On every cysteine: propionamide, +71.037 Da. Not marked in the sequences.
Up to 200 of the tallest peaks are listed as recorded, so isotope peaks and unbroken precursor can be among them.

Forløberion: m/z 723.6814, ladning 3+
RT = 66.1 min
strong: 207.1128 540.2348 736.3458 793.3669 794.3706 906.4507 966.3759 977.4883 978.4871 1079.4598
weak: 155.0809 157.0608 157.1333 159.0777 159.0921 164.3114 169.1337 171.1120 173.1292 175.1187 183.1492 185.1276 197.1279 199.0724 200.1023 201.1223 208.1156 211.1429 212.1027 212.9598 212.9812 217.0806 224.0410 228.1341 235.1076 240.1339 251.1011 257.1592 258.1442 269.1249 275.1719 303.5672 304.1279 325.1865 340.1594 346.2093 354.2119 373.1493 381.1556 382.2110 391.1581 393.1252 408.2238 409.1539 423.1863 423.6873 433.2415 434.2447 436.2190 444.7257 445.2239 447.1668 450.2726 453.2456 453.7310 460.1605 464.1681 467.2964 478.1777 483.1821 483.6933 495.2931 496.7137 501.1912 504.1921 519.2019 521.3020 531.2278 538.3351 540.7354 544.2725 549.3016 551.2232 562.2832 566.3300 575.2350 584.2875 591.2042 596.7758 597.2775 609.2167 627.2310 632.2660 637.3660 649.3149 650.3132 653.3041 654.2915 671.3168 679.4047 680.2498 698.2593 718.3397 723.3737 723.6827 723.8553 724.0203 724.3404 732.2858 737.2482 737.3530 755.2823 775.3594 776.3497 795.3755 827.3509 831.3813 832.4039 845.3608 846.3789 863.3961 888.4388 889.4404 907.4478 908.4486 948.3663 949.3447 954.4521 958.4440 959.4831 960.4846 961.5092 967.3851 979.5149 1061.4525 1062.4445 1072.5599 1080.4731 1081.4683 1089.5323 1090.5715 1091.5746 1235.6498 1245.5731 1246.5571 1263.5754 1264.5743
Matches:
#1 SFCSMAGPNLIAIGSSESAQK	high, 99%
Elemental formula: C91H149N25O32S2 | Calculated mass: 2168.0242 Da | Bond coverage: 16 of 20 | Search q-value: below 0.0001 | Protein: N(G),N(G)-dimethylarginine dimethylaminohydrolase 1 (DDAH1, P56965) | Taxon: Bos taurus | Residues whose order the peaks leave open: S1-F2, S4-M5, P8-N9, Q20-K21
Ion assignments: y2 +QK = 275.1719, y3 +A = 346.2093, y4 +S = 433.2415, y5 +E = 562.2832, y6 +S = 649.3149, y7 +S = 736.3458, y8 +G = 793.3669, y9 +I = 906.4507, y9(2+) = 453.7310, y10 +A = 977.4883, y11 +I = 1090.5715, b2 +SF = 235.1076, b3 +C = 409.1539, b5 +SM = 627.2310, b6 +A = 698.2593, b7 +G = 755.2823, b9 +PN = 966.3759, b10 +L = 1079.4598, b12 +IA = 1263.5754, y2-H2O = 257.1592, y2-NH3 = 258.1442, y5-H2O = 544.2725, y7-H2O = 718.3397, y8-H2O = 775.3594, y8-NH3 = 776.3497, y9-H2O = 888.4388, y9-H2O(2+) = 444.7257, y10-H2O = 959.4831, y11-H2O = 1072.5599, b4-H2O = 478.1777, b5-H2O = 609.2167, b6-H2O = 680.2498, b9-H2O = 948.3663, b9-NH3 = 949.3447, b10-H2O = 1061.4525, b12-H2O = 1245.5731, b12-NH3 = 1246.5571, a2 = 207.1128, a3 = 381.1556, precursor(3+) = 723.6827, internal-GP = 155.0809, internal-IA-CO = 157.1333, internal-SA = 159.0777, internal-IG = 171.1120, internal-IA = 185.1276, internal-SE-H2O = 199.0724, internal-AQ = 200.1023, internal-PN = 212.1027, internal-SE = 217.0806, internal-NL = 228.1341, internal-GPN = 269.1249, internal-PNL = 325.1865, internal-AGPN = 340.1594, internal-GPNL = 382.2110, internal-CSM = 393.1252, a2 iso1 = 208.1156, y4 iso1 = 434.2447, y6 iso1 = 650.3132, precursor(3+) iso1 = 724.0203, y7 iso1 = 737.3530, y8 iso1 = 794.3706, y8 iso2 = 795.3755, y9-H2O iso1 = 889.4404, y9 iso1 = 907.4478, y9 iso2 = 908.4486, y10-H2O iso1 = 960.4846, b9 iso1 = 967.3851, y10 iso1 = 978.4871, y11 iso1 = 1091.5746, b12 iso1 = 1264.5743

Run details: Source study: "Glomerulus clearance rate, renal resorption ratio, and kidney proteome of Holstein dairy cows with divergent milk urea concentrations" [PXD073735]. The sample analysed here came from Bos taurus. Conditions of this sample: strain: German Holstein; material: kidney cortex and medulla; medium: total mixed ration, 15% crude protein. The proteins underwent trypsin digestion. Spectra from Q Exactive HF.